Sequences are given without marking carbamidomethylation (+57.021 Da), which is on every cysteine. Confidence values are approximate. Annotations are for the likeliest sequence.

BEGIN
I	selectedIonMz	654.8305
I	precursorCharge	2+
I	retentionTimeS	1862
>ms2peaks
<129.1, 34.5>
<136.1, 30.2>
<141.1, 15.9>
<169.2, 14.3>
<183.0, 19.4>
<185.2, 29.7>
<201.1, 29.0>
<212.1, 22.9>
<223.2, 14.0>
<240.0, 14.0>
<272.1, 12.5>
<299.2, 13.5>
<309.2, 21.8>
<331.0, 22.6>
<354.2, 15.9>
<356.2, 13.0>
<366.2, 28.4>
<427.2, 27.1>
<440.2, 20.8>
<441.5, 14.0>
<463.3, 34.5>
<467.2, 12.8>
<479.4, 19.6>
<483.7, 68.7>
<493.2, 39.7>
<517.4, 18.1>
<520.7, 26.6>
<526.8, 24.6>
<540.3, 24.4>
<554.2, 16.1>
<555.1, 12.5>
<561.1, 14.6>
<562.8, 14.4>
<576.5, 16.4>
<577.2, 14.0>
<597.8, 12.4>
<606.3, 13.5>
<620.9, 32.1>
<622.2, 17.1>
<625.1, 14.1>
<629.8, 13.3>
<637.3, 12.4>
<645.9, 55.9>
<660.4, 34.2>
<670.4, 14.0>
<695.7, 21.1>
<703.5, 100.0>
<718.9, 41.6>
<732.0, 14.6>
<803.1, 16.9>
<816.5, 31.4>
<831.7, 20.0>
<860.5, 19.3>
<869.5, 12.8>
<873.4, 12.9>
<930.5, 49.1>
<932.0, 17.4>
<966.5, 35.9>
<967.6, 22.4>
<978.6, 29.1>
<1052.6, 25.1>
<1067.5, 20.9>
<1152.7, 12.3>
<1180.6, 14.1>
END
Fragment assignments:
185.2 → y1
299.2 → y2
427.2 → y3
540.3 → y4
703.5 → y5
816.5 → y6
930.5 → y7
493.2 → b4
606.3 → b5
645.9 → prec-H2O^2
Peptide matches: {"YSQNIYIQNR[Label:13C(6)15N(4)]": "secure"}
Elemental formula: C51[13C]6H87N13[15N]4O18
Calculated monoisotopic mass: 1307.6498 Da
Error: -2.5 ppm
Backbone bonds with an ion: 7 of 9
Species: Homo sapiens
Precursor neutral mass: 1307.646 Da
Residues the ladder does not order: Y1-Q3

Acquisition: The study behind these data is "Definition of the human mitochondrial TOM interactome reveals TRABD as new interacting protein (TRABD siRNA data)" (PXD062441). The sample material stems from Homo sapiens. Experimental condition: strain: HEK293 Flp-In T-REx; material: whole cell lysate; medium: SILAC DMEM high glucose with 10% dialyzed FBS; time: 72 h after siRNA transfection; silac mix: TRABD siRNA versus non-targeting siRNA. Digestion of the proteins employed trypsin. The mass spectrometer used was Orbitrap Ascend, with HCD as the fragmentation method. Fragment m/z values are accurate only to about 0.5.